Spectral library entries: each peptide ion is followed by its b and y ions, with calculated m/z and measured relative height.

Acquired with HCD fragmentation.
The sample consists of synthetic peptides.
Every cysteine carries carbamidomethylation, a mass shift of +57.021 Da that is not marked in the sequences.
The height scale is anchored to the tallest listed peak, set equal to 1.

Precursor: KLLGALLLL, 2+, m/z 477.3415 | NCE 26
mz=709.497 int=1.00 b7
mz=822.581 int=0.47 b8
mz=132.102 int=0.35 y1
mz=596.413 int=0.28 b6
mz=245.186 int=0.27 y2
mz=483.329 int=0.06 b5
mz=411.794 int=0.02 b8 2+
mz=242.186 int=0.01 b2
mz=358.270 int=0.01 y3
mz=412.292 int=0.01 b4

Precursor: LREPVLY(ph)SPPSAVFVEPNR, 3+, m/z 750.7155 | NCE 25
mz=606.822 int=1.00 y11 2+
mz=761.394 int=0.79 y6
mz=1038.502 int=0.61 b8
mz=1115.584 int=0.39 y10
mz=614.326 int=0.36 y5
mz=515.257 int=0.30 y4
mz=745.376 int=0.30 b13 2+
mz=860.462 int=0.25 y7
mz=695.842 int=0.21 b12 2+
mz=386.215 int=0.19 y3
mz=476.239 int=0.16 b7 2+
mz=708.440 int=0.13 b6
mz=951.470 int=0.13 b7
mz=595.356 int=0.12 b5
mz=818.910 int=0.11 b14 2+
mz=931.500 int=0.10 y8
mz=1018.532 int=0.10 y9
mz=1212.637 int=0.10 y11
mz=568.281 int=0.08 b9 2+
mz=660.323 int=0.07 b11 2+
mz=1489.745 int=0.07 b13
mz=399.235 int=0.04 b3
mz=558.296 int=0.04 y10 2+
mz=381.201 int=0.03 y6 2+
mz=519.755 int=0.03 b8 2+
mz=868.445 int=0.03 b15 2+
mz=175.119 int=0.02 y1
mz=270.192 int=0.02 b2
mz=616.807 int=0.02 b10 2+

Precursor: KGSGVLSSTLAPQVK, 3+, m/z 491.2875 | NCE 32
mz=471.293 int=1.00 y4
mz=542.330 int=0.86 y5
mz=429.246 int=0.41 b5
mz=655.414 int=0.28 y6
mz=817.441 int=0.20 b9
mz=629.362 int=0.16 b7
mz=246.181 int=0.11 y2
mz=756.461 int=0.11 y7
mz=147.113 int=0.10 y1
mz=236.150 int=0.10 y4 2+
mz=930.525 int=0.09 y9
mz=716.394 int=0.08 b8
mz=271.668 int=0.07 y5 2+
mz=843.493 int=0.07 y8
mz=315.184 int=0.06 b7 2+
mz=374.240 int=0.06 y3
mz=273.156 int=0.04 b3
mz=330.177 int=0.03 b4
mz=186.124 int=0.02 b2
mz=328.211 int=0.02 y6 2+
mz=1001.563 int=0.02 b11

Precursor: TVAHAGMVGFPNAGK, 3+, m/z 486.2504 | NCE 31
mz=486.267 int=1.00 y5
mz=668.318 int=0.22 b7
mz=690.357 int=0.21 y7
mz=243.637 int=0.17 y5 2+
mz=537.278 int=0.16 b6
mz=275.171 int=0.14 y3
mz=824.408 int=0.14 b9
mz=389.214 int=0.10 y4
mz=204.134 int=0.05 y2
mz=480.257 int=0.05 b5
mz=633.336 int=0.05 y6
mz=201.123 int=0.04 b2
mz=409.219 int=0.04 b4
mz=147.113 int=0.03 y1
mz=317.171 int=0.03 y6 2+
mz=767.387 int=0.03 b8
mz=789.425 int=0.03 y8
mz=269.143 int=0.02 b6 2+
mz=334.663 int=0.02 b7 2+
mz=593.295 int=0.02 y12 2+
mz=628.814 int=0.02 y13 2+
mz=1048.524 int=0.02 y11
mz=977.487 int=0.01 y10

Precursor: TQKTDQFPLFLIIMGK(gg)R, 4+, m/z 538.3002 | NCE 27
mz=605.319 int=1.00 y4
mz=474.278 int=0.68 y3
mz=718.403 int=0.67 y5
mz=603.811 int=0.44 b10 2+
mz=660.353 int=0.44 b11 2+
mz=651.392 int=0.27 y10 2+
mz=831.487 int=0.19 y6
mz=530.277 int=0.18 b9 2+
mz=359.705 int=0.16 y5 2+
mz=702.342 int=0.16 b6
mz=716.895 int=0.14 b12 2+
mz=849.410 int=0.14 b7
mz=358.208 int=0.11 b3
mz=303.163 int=0.10 y4 2+
mz=230.114 int=0.06 b2
mz=417.257 int=0.06 y2
mz=434.597 int=0.06 y10 3+
mz=1059.547 int=0.06 b9
mz=1206.615 int=0.06 b10
mz=1319.699 int=0.06 b11
mz=846.469 int=0.05 y13 2+
mz=351.674 int=0.04 b6 2+
mz=602.865 int=0.04 y9 2+
mz=1091.639 int=0.04 y8
mz=175.119 int=0.03 y1
mz=416.247 int=0.03 y6 2+
mz=944.571 int=0.03 y7
mz=425.209 int=0.02 b7 2+

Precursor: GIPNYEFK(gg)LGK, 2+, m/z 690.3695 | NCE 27
mz=605.317 int=1.00 y9 2+
mz=998.531 int=0.07 y7
mz=1209.626 int=0.07 y9
mz=835.467 int=0.04 y6
mz=1112.573 int=0.04 y8
mz=706.425 int=0.03 y5
mz=204.134 int=0.02 y2
mz=317.218 int=0.02 y3
mz=559.356 int=0.02 y4
mz=147.113 int=0.01 y1
mz=171.113 int=0.01 b2